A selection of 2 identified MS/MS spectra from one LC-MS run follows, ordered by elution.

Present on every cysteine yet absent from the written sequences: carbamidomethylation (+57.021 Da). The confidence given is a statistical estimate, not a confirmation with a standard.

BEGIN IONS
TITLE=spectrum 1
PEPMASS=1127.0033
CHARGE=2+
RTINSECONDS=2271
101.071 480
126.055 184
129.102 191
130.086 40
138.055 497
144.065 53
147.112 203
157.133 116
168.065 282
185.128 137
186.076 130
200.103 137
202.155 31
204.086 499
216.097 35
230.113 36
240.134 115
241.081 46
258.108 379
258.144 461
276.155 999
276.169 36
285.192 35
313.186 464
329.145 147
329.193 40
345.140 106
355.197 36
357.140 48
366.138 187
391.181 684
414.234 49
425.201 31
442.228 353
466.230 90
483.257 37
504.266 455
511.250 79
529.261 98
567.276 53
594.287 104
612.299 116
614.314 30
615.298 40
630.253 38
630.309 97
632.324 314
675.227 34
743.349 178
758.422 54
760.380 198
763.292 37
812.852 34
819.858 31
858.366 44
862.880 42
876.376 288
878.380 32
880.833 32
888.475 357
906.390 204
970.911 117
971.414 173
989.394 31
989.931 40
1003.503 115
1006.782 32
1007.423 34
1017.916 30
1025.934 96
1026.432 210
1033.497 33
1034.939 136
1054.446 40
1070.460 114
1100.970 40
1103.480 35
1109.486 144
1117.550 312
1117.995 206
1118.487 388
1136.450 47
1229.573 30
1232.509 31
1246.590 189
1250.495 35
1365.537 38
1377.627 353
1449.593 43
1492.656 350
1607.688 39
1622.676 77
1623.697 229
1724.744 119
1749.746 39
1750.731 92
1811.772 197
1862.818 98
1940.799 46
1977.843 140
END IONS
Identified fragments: 147.112 y1; 276.155 y2; 391.181 y3; 504.266 y4; 632.324 y5; 760.380 y6; 888.475 y7; 1003.503 y8; 1117.550 y9; 1246.590 y10; 1377.627 y11; 1492.656 y12; 1623.697 y13; 1724.744 y14; 862.880 y14 2+; 1811.772 y15; 906.390 y15 2+; 1940.799 y16; 970.911 y16 2+; 1034.939 y17 2+; 1070.460 y18 2+; 185.128 b2; 313.186 b3; 442.228 b4; 529.261 b5; 630.309 b6; 876.376 b8; 1007.423 b9; 1136.450 b10; 1250.495 b11; 1365.537 b12; 1749.746 b15; 1862.818 b16; 1977.843 b17; 129.102 y1-H2O; 130.086 y1-NH3; 258.144 y2-H2O; 614.314 y5-H2O; 615.298 y5-NH3; 1229.573 y10-NH3; 1025.934 y17-H2O 2+; 1026.432 y17-NH3 2+; 425.201 b4-NH3; 511.250 b5-H2O; 612.299 b6-H2O; 858.366 b8-H2O; 157.133 a2; 285.192 a3; 414.234 a4; 1117.995 precursor-H2O 2+; 1118.487 precursor-NH3 2+; 200.103 int(AQ); 230.113 int(QE-CO); 258.108 int(QE); 329.145 int(AQE); 345.140 int(QES); 101.071 Imm-Q; 971.414 y16 2+ isotope
Best candidate: LAQESTMDMENDKQQLDEK
Assignment confidence: confident
Theoretical neutral mass: 2251.9937 Da
Bonds covered: 18 of 18
From protein: Myosin-8 (MYH8, P13535)
Organism: Homo sapiens

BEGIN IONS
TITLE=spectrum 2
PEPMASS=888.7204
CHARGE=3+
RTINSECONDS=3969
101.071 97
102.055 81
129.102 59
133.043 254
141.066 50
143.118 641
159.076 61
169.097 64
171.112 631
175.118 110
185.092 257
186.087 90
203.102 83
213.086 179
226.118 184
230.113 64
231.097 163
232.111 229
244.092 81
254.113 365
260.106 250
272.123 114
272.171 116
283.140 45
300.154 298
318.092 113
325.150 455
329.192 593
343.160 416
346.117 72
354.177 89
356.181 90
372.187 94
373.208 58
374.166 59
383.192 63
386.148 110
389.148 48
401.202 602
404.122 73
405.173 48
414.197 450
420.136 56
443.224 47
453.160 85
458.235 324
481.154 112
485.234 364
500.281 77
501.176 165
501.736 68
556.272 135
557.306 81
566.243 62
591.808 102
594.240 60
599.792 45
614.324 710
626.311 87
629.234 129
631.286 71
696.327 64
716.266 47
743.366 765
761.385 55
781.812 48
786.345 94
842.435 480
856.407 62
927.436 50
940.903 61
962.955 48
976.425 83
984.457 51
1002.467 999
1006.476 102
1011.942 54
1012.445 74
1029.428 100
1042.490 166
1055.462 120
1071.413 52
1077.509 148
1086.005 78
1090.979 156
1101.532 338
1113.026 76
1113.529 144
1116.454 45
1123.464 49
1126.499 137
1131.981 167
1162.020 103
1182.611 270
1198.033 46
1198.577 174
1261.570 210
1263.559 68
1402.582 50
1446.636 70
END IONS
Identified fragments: 175.118 y1; 272.171 y2; 329.192 y3; 458.235 y4; 557.306 y5; 614.324 y6; 743.366 y7; 372.187 y7 2+; 842.435 y8; 1002.467 y9; 501.736 y9 2+; 1101.532 y10; 1261.570 y11; 631.286 y11 2+; 1446.636 y13; 1131.981 y20 2+; 171.112 b2; 300.154 b3; 401.202 b4; 626.311 b6; 786.345 b7; 1029.428 b9; 1116.454 b10; 1402.582 b13; 984.457 y9-H2O; 1123.464 y20-NH3 2+; 383.192 b4-H2O; 143.118 a2; 373.208 a4; 141.066 int(TG-H2O); 159.076 int(TG); 186.087 int(GQ); 203.102 int(ET-CO); 213.086 int(ET-H2O); 226.118 int(PQ); 231.097 int(ET); 232.111 int(CV-CO); 244.092 int(DQ); 260.106 int(CV); 343.160 int(GVEG); 346.117 int(GQC); 374.166 int(QSTG); 386.148 int(PQC); 389.148 int(CVE); 404.122 int(QCD); 420.136 int(CVC); 501.176 int(PQCD); 629.234 int(PQCDQ); 716.266 int(PQCDQS); 101.071 Imm-Q; 102.055 Imm-E; 133.043 Imm-C(cam)
Best candidate: GIETPQCDQSTGQCVCVEGVEGPR as its M+1 isotope
Assignment confidence: fairly confident
Theoretical neutral mass: 2662.1422 Da
Bonds covered: 19 of 23
From protein: Laminin subunit beta-1 (LAMB1, P07942)
Organism: Homo sapiens

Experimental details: The sample analysed here came from Homo sapiens. Protein digestion was performed with trypsin. Fragmentation = HCD.